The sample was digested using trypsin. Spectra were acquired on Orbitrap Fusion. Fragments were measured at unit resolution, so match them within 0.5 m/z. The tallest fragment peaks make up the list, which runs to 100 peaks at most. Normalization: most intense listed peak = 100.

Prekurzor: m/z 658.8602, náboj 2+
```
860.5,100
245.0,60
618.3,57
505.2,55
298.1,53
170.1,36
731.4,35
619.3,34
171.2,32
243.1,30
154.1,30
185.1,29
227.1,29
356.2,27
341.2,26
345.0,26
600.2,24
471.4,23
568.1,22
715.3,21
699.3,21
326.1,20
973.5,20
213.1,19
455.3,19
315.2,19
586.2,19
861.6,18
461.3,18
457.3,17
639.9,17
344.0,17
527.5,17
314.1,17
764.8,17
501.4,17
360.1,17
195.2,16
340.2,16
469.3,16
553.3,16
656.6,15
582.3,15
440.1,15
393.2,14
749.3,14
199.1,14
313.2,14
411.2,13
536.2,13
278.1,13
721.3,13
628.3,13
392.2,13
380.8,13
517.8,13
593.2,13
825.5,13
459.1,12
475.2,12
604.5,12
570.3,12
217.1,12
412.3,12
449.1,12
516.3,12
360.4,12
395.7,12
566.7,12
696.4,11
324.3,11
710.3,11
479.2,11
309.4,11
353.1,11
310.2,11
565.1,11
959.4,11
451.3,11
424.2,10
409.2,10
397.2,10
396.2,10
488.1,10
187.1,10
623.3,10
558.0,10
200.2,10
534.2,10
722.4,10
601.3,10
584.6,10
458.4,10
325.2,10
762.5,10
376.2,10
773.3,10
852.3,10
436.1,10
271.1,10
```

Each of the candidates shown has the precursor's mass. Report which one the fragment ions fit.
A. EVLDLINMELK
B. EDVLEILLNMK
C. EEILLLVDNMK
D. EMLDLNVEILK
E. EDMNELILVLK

EDVLEILLNMK, labeled B.

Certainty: 99%
Identified fragments: 860.5 is y7, 245.0 is b2, 618.3 is y5, 505.2 is y4, 731.4 is y6, 227.1 is b2-H2O, 699.3 is b6, 326.1 is b3-H2O, 973.5 is y8, 586.2 is b5, 861.6 is y7 isotope, 457.3 is b4, 278.1 is y2, 392.2 is y3, 217.1 is a2